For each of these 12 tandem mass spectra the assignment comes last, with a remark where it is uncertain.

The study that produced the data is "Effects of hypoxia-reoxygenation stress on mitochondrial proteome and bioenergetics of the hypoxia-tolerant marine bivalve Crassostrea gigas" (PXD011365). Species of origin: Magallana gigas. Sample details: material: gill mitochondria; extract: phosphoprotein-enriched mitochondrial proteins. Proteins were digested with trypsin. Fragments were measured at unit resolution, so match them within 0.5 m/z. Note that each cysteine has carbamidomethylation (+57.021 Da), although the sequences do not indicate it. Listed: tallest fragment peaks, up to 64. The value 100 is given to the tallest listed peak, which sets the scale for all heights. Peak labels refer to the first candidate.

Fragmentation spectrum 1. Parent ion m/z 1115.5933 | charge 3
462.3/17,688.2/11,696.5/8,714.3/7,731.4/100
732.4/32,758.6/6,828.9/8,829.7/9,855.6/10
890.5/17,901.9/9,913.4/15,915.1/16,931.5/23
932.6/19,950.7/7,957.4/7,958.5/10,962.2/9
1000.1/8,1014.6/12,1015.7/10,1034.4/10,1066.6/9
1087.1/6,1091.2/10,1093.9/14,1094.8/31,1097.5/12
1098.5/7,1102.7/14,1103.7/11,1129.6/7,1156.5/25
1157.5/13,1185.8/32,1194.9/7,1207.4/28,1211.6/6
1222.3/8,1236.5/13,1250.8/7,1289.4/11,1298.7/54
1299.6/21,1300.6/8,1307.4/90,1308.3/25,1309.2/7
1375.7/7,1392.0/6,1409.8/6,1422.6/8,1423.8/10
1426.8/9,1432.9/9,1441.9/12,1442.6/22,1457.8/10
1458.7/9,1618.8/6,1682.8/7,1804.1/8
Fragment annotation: nothing assigned
Putative IDs: no reliable match
Precursor neutral mass: 3343.758 Da

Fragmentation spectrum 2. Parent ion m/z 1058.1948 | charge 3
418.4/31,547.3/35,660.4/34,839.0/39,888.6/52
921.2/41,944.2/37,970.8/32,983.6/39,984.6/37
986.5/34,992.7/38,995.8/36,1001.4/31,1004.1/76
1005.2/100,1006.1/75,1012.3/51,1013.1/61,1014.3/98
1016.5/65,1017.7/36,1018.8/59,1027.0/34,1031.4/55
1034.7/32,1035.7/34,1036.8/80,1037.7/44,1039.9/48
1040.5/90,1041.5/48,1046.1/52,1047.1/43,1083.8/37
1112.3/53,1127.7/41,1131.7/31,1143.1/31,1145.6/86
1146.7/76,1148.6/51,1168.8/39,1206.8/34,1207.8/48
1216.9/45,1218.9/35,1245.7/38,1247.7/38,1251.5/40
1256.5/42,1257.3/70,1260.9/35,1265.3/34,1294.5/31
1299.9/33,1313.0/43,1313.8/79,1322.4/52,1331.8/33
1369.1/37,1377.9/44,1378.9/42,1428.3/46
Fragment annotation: nothing assigned
Putative IDs: none found
Precursor neutral mass: 3171.563 Da

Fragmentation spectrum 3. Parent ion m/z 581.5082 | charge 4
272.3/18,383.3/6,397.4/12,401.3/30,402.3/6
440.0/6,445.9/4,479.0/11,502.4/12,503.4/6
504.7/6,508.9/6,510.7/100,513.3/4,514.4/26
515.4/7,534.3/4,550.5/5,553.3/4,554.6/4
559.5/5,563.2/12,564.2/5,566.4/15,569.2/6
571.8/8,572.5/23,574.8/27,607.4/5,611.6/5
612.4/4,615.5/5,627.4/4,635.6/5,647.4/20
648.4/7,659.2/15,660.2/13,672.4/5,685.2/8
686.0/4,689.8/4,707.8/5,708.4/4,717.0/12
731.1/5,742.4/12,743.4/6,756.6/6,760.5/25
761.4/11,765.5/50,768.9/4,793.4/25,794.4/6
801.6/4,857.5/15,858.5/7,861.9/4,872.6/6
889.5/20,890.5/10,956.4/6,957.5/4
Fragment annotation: nothing assigned
Putative IDs: not identified
Precursor neutral mass: 2322.004 Da

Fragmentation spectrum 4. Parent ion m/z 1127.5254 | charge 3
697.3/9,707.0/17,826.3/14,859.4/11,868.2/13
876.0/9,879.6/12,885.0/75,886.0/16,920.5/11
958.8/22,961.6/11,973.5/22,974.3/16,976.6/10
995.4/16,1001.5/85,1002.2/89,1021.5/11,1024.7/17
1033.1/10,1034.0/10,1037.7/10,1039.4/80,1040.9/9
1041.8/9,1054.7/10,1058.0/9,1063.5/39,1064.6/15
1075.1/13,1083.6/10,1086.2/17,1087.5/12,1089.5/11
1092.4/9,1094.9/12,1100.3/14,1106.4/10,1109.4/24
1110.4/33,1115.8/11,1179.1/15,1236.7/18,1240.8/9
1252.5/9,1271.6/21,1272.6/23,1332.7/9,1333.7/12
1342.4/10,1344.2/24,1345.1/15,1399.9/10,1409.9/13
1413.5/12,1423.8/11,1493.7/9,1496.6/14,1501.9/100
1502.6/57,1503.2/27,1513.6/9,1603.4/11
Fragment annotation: nothing assigned
Putative IDs: unassigned
Precursor neutral mass: 3379.554 Da

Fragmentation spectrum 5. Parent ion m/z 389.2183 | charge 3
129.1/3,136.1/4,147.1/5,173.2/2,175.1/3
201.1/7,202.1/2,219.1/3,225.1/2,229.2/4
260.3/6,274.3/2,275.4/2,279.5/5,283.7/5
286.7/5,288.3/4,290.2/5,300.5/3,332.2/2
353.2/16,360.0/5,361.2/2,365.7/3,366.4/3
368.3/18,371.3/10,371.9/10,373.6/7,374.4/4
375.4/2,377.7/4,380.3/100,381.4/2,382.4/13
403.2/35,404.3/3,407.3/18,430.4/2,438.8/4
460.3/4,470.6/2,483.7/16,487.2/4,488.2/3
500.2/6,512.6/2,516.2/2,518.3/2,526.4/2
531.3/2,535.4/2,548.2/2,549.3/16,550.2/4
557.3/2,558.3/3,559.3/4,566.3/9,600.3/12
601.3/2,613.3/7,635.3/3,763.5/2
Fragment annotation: 175.1 (y1 +R), 290.2 (y2 +D), 403.2 (y3 +L), 566.3 (y4 +Y), 600.3 (b5), 763.5 (b6 +Y), 382.4 (b6++), 549.3 (y4-NH3), 136.1 (Imm-Y), 404.3 (y3 M+1), 550.2 (y4-NH3 M+1), 601.3 (b5 M+1)
Putative IDs: {"KPFNLYLDR": "85%"}
Molecular formula: C55H84N14O14 | Error: +3.4 ppm | Precursor neutral mass: 1164.633 Da | Residues whose order the peaks leave open: K1-L5

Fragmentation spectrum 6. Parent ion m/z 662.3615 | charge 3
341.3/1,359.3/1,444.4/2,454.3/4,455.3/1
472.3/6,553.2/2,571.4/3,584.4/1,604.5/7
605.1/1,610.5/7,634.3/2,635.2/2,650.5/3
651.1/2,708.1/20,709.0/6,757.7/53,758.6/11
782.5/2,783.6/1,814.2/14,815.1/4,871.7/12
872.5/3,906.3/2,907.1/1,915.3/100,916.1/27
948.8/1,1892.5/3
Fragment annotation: nothing assigned
Putative IDs: no peptide assigned
Precursor neutral mass: 1984.063 Da

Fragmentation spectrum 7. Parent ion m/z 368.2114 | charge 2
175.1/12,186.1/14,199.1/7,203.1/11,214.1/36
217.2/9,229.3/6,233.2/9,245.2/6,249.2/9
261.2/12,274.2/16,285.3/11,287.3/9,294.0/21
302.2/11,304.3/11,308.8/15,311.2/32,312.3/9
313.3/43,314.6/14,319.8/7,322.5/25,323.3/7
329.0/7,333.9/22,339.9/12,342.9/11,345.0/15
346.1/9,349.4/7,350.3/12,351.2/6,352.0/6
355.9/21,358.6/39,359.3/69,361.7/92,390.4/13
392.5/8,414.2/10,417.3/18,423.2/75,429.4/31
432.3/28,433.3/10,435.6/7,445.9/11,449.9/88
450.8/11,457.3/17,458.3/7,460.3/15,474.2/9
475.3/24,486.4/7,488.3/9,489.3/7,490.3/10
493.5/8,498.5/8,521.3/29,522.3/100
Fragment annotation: 175.1 (y1 +R), 423.2 (y3 +TF), 522.3 (y4 +V), 311.2 (y5++ +V), 214.1 (b3 +GGV), 313.3 (b4 +V), 414.2 (b5 +T), 186.1 (a3), 359.3 (p-H2O++)
Putative IDs: {"GGVVTFR": "90%"}
Molecular formula: C33H54N10O9 | Error: +1.0 ppm | Precursor neutral mass: 734.408 Da | Residues whose order the peaks leave open: none

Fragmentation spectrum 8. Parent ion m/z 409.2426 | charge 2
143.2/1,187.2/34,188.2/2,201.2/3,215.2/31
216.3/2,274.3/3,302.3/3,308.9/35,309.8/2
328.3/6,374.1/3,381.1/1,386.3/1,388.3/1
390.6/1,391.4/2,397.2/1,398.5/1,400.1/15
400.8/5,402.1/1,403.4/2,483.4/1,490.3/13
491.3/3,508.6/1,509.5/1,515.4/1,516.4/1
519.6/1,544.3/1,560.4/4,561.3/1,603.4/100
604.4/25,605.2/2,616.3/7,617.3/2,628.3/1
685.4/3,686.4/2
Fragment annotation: 274.3 (y2 +VR), 490.3 (y4 +SE), 603.4 (y5 +L), 302.3 (y5++), 215.2 (b2 +TI), 328.3 (b3 +L), 187.2 (a2), 400.1 (p-H2O++), 491.3 (y4 M+1), 604.4 (y5 M+1)
Putative IDs: {"TILSEVR": "65%"}
Precursor neutral mass: 816.471 Da

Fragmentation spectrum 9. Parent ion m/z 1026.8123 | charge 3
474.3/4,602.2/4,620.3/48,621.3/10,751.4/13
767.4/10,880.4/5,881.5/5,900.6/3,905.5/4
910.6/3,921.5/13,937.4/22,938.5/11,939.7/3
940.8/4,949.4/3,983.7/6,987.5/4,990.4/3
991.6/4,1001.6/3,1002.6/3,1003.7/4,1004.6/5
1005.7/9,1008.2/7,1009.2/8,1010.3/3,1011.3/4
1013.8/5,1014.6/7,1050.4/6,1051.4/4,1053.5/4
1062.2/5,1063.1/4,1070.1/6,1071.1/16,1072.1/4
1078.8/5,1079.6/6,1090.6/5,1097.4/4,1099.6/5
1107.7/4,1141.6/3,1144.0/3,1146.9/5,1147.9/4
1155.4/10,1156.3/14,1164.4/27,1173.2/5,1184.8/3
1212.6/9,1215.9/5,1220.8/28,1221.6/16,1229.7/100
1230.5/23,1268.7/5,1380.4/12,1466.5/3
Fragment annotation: nothing assigned
Putative IDs: not identified
Precursor neutral mass: 3077.415 Da

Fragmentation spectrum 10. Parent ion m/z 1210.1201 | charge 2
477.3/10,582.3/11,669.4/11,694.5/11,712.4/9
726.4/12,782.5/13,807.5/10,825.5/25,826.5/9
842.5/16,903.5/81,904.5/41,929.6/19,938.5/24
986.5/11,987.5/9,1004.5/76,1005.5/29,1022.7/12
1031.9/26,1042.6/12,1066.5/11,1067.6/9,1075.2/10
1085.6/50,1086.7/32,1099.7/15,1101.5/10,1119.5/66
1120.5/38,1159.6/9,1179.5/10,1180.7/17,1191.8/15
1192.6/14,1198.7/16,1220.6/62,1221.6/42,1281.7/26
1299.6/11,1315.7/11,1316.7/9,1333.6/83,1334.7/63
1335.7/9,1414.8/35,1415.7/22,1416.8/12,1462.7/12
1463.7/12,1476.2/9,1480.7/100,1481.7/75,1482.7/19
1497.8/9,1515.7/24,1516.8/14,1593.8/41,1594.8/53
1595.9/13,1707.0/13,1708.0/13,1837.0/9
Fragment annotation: nothing assigned
Putative IDs: no peptide assigned
Precursor neutral mass: 2418.226 Da

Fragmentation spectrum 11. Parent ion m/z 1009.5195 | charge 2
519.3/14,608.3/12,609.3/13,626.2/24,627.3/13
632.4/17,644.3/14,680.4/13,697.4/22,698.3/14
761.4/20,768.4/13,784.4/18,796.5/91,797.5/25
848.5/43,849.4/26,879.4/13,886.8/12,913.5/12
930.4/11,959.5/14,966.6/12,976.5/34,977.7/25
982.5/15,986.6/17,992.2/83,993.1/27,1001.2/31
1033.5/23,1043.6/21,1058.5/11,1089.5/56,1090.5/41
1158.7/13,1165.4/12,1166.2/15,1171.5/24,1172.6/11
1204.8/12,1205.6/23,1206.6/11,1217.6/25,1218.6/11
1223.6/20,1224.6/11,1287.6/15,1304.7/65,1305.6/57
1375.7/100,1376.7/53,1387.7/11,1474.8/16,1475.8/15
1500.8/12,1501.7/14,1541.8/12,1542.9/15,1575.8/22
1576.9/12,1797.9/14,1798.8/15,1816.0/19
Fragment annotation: nothing assigned
Putative IDs: unidentified
Precursor neutral mass: 2017.024 Da

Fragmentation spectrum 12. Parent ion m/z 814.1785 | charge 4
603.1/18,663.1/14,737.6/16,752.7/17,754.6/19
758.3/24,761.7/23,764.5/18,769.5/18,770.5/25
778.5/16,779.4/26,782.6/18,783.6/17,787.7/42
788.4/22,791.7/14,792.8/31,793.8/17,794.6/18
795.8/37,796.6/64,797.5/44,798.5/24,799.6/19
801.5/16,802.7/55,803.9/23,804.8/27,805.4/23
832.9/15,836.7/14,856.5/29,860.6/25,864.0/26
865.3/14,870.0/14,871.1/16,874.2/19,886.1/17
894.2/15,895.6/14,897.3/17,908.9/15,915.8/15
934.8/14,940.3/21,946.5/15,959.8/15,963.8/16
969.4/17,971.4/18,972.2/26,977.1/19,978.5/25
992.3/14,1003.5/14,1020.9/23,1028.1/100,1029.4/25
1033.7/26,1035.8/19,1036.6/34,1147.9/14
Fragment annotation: nothing assigned
Putative IDs: no peptide assigned
Precursor neutral mass: 3252.685 Da